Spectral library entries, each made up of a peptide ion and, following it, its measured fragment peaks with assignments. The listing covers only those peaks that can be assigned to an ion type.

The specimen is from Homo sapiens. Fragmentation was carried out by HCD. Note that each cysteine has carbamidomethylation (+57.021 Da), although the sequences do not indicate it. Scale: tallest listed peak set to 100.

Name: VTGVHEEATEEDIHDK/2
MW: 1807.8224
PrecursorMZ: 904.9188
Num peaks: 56
110.072 100 imm(H)
129.102 15 y1-H2O
147.113 8 y1
173.129 3 a2
201.124 17 b2
237.134 5 internal VH
240.134 28 b3-H2O
251.150 13 internal IH
253.093 27 internal HD
258.146 19 b3
262.140 25 y2
267.109 18 internal HE
294.155 5 internal GVH
329.218 20 a4
357.214 3 b4
366.177 10 internal VHE
378.139 3 internal HEE-H2O
381.189 3 y3-H2O
395.203 12 internal TGVH
396.151 3 internal HEE
399.198 63 y3
466.275 21 a5
467.186 4 internal HEEA
476.257 4 b5-H2O
494.271 30 b5
512.285 37 y4
595.324 4 a6
605.310 4 b6-H2O
623.315 28 b6
627.314 10 y5
640.278 3 b12-H2O 2+
649.779 3 y11-NH3 2+
717.815 4 y12-H2O 2+
718.312 4 y12-NH3 2+
726.816 60 y12 2+
752.361 17 b7
756.344 9 y6
774.348 5 b14 2+
795.852 3 y14-H2O 2+
804.856 15 y14 2+
822.853 4 b15-H2O 2+
823.386 14 b8
831.866 16 b15 2+
846.377 3 y15-H2O 2+
855.382 13 y15 2+
895.917 18 p-H2O 2+
986.445 17 y8
1057.480 18 y9
1186.523 28 y10
1279.541 4 b12-H2O
1297.553 39 b12
1315.569 32 y11
1392.627 5 b13-H2O
1410.656 17 b13
1434.607 4 y12-H2O
1452.627 21 y12
How sure: 0.99

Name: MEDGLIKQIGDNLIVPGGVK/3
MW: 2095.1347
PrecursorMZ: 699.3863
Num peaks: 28
101.071 11 imm(Q)
102.055 9 imm(E)
104.053 30 imm(M)
129.102 26 y1-H2O
147.113 6 y1
212.103 16 internal PGG
233.096 27 a2
261.090 21 b2
286.140 9 internal DGL
311.172 12 internal VPGG
376.117 5 b3
457.277 100 y5
546.223 8 b5
556.346 50 y6
655.386 8 y13 2+
657.821 7 b12 2+
659.306 7 b6
669.429 51 y7
714.364 9 b13 2+
782.518 9 y8
868.972 15 b16 2+
896.562 5 y9
915.463 9 b8
983.053 6 y19 2+
1028.553 7 b9
1068.610 12 y11
1200.594 5 b11
1314.630 8 b12
How sure: 0.99